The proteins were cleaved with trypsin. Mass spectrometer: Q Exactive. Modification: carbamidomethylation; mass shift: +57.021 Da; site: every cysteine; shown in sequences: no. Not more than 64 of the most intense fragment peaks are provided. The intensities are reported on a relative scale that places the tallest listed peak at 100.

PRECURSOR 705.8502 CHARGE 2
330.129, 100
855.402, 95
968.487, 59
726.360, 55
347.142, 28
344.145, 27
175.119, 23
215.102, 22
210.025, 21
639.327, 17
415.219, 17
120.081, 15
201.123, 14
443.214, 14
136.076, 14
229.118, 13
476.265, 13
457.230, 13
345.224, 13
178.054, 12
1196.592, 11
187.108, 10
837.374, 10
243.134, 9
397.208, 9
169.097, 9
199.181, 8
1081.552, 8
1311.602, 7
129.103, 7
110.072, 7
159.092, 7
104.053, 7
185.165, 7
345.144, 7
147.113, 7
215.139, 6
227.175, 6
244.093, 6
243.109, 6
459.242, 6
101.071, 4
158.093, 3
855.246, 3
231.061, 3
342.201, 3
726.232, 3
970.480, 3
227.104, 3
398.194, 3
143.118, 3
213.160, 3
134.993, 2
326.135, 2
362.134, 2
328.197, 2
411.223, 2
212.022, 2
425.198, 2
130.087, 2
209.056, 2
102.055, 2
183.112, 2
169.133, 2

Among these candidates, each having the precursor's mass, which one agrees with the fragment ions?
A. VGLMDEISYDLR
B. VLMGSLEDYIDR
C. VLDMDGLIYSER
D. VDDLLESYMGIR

D.

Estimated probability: 0.99
Fragment ions: 102.055 -> immonium E; 104.053 -> immonium M; 136.076 -> immonium Y; 158.093 -> y1-NH3; 175.119 -> y1; 187.108 -> a2; 199.181 -> LL-CO internal; 201.123 -> DL-CO internal; 215.102 -> b2; 215.139 -> LE-CO internal; 227.175 -> LL internal; 229.118 -> DL internal; 231.061 -> DD internal; 243.134 -> LE internal; 328.197 -> y3-NH3; 330.129 -> b3; 342.201 -> DLL internal; 344.145 -> DDL internal; 345.224 -> y3; 415.219 -> a4; 425.198 -> b4-H2O; 443.214 -> b4; 457.230 -> DDLL internal; 459.242 -> y4-NH3; 476.265 -> y4; 639.327 -> y5; 726.360 -> y6; 855.402 -> y7; 968.487 -> y8; 1196.592 -> y10